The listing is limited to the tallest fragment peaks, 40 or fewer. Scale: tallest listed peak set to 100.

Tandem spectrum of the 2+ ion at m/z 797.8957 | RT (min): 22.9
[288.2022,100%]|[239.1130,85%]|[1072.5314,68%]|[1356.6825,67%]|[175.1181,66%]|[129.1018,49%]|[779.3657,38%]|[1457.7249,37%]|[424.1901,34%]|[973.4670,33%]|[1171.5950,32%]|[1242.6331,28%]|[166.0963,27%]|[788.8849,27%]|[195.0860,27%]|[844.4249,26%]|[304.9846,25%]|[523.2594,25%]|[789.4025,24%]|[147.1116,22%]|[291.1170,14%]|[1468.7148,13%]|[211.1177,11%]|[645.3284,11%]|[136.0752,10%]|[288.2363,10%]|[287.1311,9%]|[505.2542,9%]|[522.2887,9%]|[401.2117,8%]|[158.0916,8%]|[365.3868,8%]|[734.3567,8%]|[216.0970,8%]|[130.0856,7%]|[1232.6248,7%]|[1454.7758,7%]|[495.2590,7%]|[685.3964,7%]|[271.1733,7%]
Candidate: HTNAVVEAQNQDLR
Assignment confidence: very strong
Mods: none
Molecular formula: C65H107N23O24
Calculated mass: 1593.7859 Da
Precursor error: -5.7 ppm
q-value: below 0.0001
Precursor neutral mass: 1593.777 Da
Order not shown by the fragments: A8-Q9, N10-D12
Annotated peaks:
mz,ion
175.1181,y_1
288.2022,y_2
645.3284,y_5
844.4249,y_7
973.4670,y_8
1072.5314,y_9
1171.5950,y_10
1242.6331,y_11
1356.6825,y_12
1457.7249,y_13
239.1130,b_2
424.1901,b_4
523.2594,b_5
158.0916,y_1-NH3
271.1733,y_2-NH3
505.2542,b_5-H2O
211.1177,a_2
788.8849,p-H2O 2+
216.0970,int TN
287.1311,int TNA

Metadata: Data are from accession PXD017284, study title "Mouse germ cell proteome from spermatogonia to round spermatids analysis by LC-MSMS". Species: Mus musculus. Recorded for this sample: material: male germ cells; fraction: fraction 1. Enzyme used for proteolysis: trypsin. Which instrument and fragmentation? Q Exactive HF and HCD.